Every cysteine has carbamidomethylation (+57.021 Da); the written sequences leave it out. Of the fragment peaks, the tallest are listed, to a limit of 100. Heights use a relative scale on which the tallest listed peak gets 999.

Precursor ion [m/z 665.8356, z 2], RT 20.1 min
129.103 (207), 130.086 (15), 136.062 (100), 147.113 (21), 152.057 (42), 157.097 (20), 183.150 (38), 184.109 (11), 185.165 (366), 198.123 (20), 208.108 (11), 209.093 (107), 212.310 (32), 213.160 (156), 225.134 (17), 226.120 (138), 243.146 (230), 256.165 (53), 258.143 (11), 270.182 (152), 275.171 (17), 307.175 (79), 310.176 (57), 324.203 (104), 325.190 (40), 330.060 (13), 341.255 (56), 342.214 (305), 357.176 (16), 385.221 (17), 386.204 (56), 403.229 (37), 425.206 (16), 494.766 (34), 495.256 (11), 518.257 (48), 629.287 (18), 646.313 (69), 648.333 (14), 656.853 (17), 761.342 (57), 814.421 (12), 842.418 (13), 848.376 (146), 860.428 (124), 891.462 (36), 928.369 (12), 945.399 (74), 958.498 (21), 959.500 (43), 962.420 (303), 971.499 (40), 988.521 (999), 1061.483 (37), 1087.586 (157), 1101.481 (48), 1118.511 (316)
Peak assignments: 185.165 is a2 | 1118.511 is y10 | 962.420 is y8 | 129.103 is y1-H2O | 213.160 is b2 | 270.182 is b3 | 848.376 is y7 | 945.399 is y8-NH3 | 646.313 is y5 | 761.342 is y6 | 386.204 is y3-NH3 | 256.165 is int. VGV | 518.257 is y4 | 1101.481 is y10-NH3 | 1061.483 is y9 | 403.229 is y3 | 147.113 is y1 | 629.287 is y5-NH3 | 275.171 is y2 | 385.221 is y3-H2O | 130.086 is y1-NH3 | 258.143 is y2-NH3
Top hit: LVGVNSDQDQQK, probability 0.99
Mass error: +3.1 ppm
Intensity explained: 43%
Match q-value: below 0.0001
From protein: Fructose-1,6-bisphosphatase class 1 (fbp, Q578Z3)
Residues: 71-82

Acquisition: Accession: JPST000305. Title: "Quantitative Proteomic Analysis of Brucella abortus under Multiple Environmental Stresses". The sample comes from Brucella abortus. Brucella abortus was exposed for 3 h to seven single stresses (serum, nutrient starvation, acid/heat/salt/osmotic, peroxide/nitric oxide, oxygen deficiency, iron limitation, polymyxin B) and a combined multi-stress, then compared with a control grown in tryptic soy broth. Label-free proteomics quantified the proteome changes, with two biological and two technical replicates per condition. Recorded for this sample: strain: 104-M; material: cells. Proteins were cut into peptides with trypsin. The instrument in this experiment was Q Exactive.